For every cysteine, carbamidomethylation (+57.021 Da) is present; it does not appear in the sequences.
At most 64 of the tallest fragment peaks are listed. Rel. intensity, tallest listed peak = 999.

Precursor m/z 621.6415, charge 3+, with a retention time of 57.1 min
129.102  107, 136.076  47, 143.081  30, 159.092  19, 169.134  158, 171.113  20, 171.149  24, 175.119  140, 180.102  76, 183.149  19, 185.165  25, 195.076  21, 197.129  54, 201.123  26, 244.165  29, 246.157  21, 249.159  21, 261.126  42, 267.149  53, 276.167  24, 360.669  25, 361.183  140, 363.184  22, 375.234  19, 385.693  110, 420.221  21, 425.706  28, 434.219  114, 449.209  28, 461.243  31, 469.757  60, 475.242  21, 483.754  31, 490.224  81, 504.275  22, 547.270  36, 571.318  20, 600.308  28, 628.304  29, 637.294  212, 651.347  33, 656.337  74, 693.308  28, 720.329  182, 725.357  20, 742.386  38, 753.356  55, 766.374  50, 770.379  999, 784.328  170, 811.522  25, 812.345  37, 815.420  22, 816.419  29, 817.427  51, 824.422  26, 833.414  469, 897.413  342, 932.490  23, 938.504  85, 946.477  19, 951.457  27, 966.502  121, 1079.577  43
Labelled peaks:
175.119: y1 +R
361.183: y3 +GE
490.224: y4 +E
637.294: y5 +F
784.328: y6 +M[Oxidation]
897.413: y7 +L
449.209: y7^2+
547.270: y9^2+ +PV
143.081: b2 +AA
656.337: b6
770.379: b7 +N
385.693: b7^2+
434.219: b8^2+ +P
966.502: b9 +V
483.754: b9^2+
1079.577: b10 +L
720.329: y6-CH4SO
833.414: y7-CH4SO
753.356: b7-NH3
425.706: b8-NH3^2+
475.242: b9-NH3^2+
742.386: a7
938.504: a9
600.308: parent-CH4SO^3+
169.134: internal PV-CO
197.129: internal PV
261.126: internal LM[Oxidation]
Peptide candidates:
- AAIRDENPVLM[Oxidation]FEGER, probability 50%
- AAIRDENPVIM[Oxidation]FEGER, probability 50%
Leucine and isoleucine cannot be told apart here.
Neutral mass: 1861.903 Da

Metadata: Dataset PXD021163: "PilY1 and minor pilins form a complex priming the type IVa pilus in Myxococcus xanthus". The sample was taken from Myxococcus xanthus DK 1622. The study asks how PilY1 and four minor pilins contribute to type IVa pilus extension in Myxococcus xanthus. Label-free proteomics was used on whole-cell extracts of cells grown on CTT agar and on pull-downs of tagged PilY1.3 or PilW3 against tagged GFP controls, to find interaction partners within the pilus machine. Recorded for this sample: strain: DK1622 derivative. The enzyme used for digestion was trypsin. Acquisition was done on Q Exactive.